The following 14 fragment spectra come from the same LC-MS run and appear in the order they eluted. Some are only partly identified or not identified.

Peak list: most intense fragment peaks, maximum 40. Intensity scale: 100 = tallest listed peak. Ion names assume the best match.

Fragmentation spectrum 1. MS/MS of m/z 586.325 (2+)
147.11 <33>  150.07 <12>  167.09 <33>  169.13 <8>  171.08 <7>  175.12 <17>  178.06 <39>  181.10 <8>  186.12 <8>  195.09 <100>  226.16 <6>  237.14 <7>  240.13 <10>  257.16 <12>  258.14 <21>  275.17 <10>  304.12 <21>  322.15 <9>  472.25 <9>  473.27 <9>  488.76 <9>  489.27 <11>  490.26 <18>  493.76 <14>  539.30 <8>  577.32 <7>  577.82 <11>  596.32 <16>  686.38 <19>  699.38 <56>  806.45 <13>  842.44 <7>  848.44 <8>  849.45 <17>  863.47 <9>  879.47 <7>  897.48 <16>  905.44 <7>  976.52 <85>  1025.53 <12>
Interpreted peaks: y(1) at 147.11, y(2) at 275.17, y(4) at 473.27, b(4) at 472.25, b(6) at 699.38, b(8) at 897.48, b(9) at 1025.53, y(2)-H2O at 257.16, y(2)-NH3 at 258.14, b(8)-H2O at 879.47, p-H2O 2+ at 577.32, p-NH3 2+ at 577.82
Interpretation: RSVELNPTQK
Conf.: high
Could also be: none close

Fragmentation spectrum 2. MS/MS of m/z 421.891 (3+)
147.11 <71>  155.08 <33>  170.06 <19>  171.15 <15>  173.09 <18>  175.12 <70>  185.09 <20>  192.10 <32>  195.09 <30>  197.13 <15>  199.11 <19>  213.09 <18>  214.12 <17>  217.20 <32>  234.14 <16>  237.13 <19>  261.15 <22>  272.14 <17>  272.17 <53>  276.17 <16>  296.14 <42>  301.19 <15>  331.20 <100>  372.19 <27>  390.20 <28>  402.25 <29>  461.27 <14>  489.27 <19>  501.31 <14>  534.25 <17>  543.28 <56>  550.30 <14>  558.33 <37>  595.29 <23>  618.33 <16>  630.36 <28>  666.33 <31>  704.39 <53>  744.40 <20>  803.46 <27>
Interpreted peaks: y(1) at 147.11, y(2) at 234.14, y(3) at 331.20, y(5) at 543.28, y(5) 2+ at 272.14, b(6) at 558.33
Interpretation: KLSSAAYPDPSK
Conf.: high
Could also be: none close

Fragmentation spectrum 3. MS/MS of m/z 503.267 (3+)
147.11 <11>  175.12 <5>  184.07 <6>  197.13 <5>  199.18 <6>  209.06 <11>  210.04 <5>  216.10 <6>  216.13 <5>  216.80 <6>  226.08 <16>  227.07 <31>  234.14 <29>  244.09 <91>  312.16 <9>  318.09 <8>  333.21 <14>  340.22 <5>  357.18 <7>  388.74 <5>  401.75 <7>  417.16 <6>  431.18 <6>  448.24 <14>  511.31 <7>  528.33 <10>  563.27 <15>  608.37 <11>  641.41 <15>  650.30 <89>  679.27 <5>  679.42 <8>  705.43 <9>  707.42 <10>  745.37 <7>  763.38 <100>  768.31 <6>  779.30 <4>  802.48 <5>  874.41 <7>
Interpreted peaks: y(1) at 147.11, y(4) at 528.33, y(5) at 641.41, b(7) at 768.31, y(4)-NH3 at 511.31, b(6)-H2O at 679.27
Interpretation: HVEDESAVLQRPK
Conf.: high
Could also be: none close
Probably mixed in: DQLSDDVSK [z=2] - y(2) at 234.14, b(2) at 244.09, y(3) at 333.21, b(3) at 357.18, y(4) at 448.24, y(5) at 563.27, y(6) at 650.30, y(7) at 763.38

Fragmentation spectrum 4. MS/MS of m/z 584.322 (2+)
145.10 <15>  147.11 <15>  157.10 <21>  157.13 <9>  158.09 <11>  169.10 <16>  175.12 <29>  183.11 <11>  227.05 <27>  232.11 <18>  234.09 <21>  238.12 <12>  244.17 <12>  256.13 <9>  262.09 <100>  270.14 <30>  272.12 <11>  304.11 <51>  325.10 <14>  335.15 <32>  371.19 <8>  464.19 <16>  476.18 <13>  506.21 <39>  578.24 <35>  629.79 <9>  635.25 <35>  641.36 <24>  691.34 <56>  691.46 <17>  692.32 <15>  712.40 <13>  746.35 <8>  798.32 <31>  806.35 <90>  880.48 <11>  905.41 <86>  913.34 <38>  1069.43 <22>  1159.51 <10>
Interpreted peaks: y(1) at 147.11, y(2) at 244.17, y(6) at 641.36, y(7) at 712.40, y(9) at 880.48, b(2)-H2O at 183.11, b(3)-H2O at 270.14
Interpretation: LSSPAAPTAQPK
Conf.: high
Could also be: none close
Probably mixed in: TC[+57.0215]VDINEC[+57.0215]R [z=2] - y(1) at 175.12, b(2) at 262.09, y(2) at 335.15, y(3) at 464.19, b(4) at 476.18, y(4) at 578.24, y(6) at 806.35

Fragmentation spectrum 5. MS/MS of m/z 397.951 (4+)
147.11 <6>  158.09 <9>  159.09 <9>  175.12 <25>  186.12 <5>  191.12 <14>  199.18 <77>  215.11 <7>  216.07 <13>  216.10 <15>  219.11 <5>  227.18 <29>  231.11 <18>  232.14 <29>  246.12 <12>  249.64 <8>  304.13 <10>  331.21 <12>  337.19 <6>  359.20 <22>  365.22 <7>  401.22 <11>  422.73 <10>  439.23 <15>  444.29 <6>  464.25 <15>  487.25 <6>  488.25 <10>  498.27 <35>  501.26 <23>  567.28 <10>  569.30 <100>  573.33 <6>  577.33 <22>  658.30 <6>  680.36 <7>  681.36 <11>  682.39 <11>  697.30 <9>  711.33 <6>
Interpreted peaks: y(1) at 175.12, y(2) at 232.14, y(3) at 331.21, y(4) at 444.29, y(5) at 573.33, y(6) 2+ at 365.22, y(7) 2+ at 422.73, y(11) 3+ at 439.23, y(12) 3+ at 501.26, b(4) at 487.25, y(1)-NH3 at 158.09, y(2)-NH3 at 215.11, a(2) at 246.12, immonium W at 159.09
Interpretation: SWRGEEDRELVGR
Conf.: very high
Could also be: none close

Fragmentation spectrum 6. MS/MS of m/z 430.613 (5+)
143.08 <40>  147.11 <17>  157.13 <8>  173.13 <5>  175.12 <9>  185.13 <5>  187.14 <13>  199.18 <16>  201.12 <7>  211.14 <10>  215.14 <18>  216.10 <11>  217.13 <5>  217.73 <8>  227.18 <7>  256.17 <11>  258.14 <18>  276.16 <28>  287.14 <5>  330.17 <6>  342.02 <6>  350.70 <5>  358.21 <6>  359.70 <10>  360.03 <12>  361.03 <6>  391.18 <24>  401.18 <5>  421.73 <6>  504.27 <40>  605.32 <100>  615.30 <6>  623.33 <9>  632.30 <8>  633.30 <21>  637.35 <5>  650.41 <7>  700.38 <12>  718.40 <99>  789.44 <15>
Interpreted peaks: y(1) at 175.12, y(5) at 650.41, y(10) 2+ at 637.35, b(2) at 216.10, b(3) at 287.14, b(4) at 401.18
Interpretation: SQANLDSC[+57.0215]PFHNQPHLKR
Conf.: high
Could also be: none close
Probably mixed in: AALTIDEK [z=2] - b(2) at 143.08, y(1) at 147.11, b(3) at 256.17, y(2) at 276.16, y(3) at 391.18, y(4) at 504.27, y(5) at 605.32, y(6) at 718.40, y(7) at 789.44

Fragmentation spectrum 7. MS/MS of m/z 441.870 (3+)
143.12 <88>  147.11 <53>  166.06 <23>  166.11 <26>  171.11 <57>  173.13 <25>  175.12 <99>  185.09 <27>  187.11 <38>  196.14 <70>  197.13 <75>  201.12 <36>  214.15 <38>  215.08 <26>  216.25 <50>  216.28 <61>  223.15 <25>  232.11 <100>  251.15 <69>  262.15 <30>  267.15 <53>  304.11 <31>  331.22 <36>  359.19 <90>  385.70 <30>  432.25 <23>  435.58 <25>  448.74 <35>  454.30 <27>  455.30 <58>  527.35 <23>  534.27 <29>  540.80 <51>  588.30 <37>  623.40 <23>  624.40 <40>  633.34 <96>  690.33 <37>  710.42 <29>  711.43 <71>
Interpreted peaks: y(1) at 175.12, y(2) at 262.15, y(6) at 690.33, a(2) at 232.11
Interpretation: C[+57.0215]VC[+57.0215]TLSGFHSR
Conf.: high
Could also be: none close

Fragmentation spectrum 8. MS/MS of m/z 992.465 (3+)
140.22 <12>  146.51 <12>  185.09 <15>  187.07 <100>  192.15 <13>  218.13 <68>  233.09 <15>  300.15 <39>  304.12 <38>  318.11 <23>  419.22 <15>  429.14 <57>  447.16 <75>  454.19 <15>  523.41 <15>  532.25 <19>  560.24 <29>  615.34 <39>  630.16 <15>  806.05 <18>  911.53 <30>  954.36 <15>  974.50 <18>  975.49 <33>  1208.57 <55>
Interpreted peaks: y(4) at 419.22, y(6) at 615.34, y(9) at 911.53, y(24) 2+ at 1208.57, b(3) at 318.11, b(4) at 447.16, b(5) at 560.24, b(4)-H2O at 429.14, a(2) at 233.09, internal GE at 187.07, internal GEI at 300.15
Interpretation: EMGEIPGESTPTESSTESSQPAKPVSGQK
Conf.: low
Could also be: none close

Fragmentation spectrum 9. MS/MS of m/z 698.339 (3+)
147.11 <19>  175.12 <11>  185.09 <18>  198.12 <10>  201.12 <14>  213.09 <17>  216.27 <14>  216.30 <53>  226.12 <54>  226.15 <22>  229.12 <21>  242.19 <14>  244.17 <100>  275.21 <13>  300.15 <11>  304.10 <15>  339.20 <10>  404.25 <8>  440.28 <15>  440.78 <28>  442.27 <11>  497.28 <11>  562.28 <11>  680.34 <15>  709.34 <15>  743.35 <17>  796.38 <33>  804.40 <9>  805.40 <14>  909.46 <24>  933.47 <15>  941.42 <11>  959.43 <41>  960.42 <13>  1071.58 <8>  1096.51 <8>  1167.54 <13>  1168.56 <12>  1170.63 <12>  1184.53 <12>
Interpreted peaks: y(1) at 147.11, y(5) at 562.28, y(6) at 709.34, y(7) at 796.38, y(8) at 909.46, b(7) at 743.35, b(9) at 959.43, b(11) at 1184.53, b(9)-H2O at 941.42, internal PQL at 339.20
Interpretation: KGDAEELSEPQLSFSEAQK
Conf.: high
Could also be: none close

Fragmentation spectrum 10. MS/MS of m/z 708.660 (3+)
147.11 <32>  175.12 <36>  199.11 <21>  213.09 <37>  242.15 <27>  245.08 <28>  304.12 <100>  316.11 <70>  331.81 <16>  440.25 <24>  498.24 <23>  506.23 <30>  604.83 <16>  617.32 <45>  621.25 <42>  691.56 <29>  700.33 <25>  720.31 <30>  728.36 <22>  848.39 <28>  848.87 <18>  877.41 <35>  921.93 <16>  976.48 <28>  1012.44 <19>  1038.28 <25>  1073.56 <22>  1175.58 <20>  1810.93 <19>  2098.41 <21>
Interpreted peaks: y(1) at 175.12, y(4) at 506.23, y(5) at 621.25, y(6) at 720.31, y(8) at 1012.44, y(14) 2+ at 848.39, b(2) at 245.08, b(3) at 316.11
Interpretation: EDALPDLKTEYEVDSEDR
Conf.: high
Could also be: none close

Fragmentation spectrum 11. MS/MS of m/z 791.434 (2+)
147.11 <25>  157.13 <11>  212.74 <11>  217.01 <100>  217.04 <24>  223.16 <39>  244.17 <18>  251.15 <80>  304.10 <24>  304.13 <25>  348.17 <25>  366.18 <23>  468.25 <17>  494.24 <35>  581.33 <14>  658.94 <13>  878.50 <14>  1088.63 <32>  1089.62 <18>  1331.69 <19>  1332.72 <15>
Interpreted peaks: y(1) at 147.11, y(4) at 468.25, y(5) at 581.33, y(8) at 878.50, y(10) at 1088.63, b(2) at 251.15, b(3) at 366.18, b(4) at 494.24, b(3)-H2O at 348.17, a(2) at 223.16
Interpretation: HLDQPLPTVIGTYK
Conf.: very high
Could also be: none close

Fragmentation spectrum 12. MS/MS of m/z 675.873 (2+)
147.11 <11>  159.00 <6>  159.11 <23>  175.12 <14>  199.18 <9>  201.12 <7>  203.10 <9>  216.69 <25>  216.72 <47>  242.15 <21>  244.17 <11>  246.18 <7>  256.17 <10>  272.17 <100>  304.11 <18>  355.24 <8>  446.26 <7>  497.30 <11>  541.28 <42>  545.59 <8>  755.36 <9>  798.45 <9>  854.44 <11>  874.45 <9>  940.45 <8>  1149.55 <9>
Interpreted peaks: y(1) at 175.12, y(2) at 272.17, y(5) at 541.28, y(7) at 755.36, y(8) at 854.44, b(3) at 256.17, b(5) at 497.30, internal LQ at 242.15
Interpretation: AALQLVVDPGDPR
Conf.: very high
Could also be: none close

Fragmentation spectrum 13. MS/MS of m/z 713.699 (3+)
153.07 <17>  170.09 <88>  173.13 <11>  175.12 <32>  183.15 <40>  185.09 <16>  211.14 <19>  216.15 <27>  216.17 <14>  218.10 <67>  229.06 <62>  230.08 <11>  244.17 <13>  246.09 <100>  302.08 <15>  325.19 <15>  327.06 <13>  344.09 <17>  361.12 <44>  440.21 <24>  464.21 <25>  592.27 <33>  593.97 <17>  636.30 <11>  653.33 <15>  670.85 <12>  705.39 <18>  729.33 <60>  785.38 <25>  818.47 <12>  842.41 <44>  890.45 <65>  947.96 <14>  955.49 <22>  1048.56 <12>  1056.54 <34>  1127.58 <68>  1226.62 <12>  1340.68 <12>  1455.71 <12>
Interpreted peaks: y(2) at 244.17, y(6) at 705.39, y(7) at 818.47, y(9) at 1048.56, b(2) at 211.14, a(2) at 183.15
Interpretation: IPEEATTSVYTELFEGKPK
Conf.: high
Could also be: none close

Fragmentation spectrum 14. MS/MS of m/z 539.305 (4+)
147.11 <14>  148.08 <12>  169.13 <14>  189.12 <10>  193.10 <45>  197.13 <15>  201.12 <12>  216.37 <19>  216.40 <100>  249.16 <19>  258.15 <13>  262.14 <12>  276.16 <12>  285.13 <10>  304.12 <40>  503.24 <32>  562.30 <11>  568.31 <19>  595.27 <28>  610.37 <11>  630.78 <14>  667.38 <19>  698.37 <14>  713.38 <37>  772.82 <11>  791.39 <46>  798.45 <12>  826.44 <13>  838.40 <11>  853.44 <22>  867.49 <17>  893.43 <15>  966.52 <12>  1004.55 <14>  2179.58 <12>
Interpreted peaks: y(1) at 147.11, y(2) at 276.16, y(7) at 867.49, y(8) at 1004.55, b(4) at 568.31, b(5) at 667.38, b(7) at 853.44, b(8) at 966.52, y(2)-H2O at 258.15
Interpretation: KYIYVADILAHEIHVLEK
Conf.: high
Could also be: none close
Probably mixed in: HFFAPLLPVGFEDK [z=3] - b(2) at 285.13, b(4) at 503.24, y(5) at 595.27, b(6) at 713.38, y(7) at 791.39

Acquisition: Sample source (organism): Bos taurus. Conditions of this sample: material: anterior pituitary; treatment: high plane of nutrition; time: 21 weeks of age. Peptides were produced with trypsin as the protease. Instrument: Q Exactive HF; fragmentation: HCD.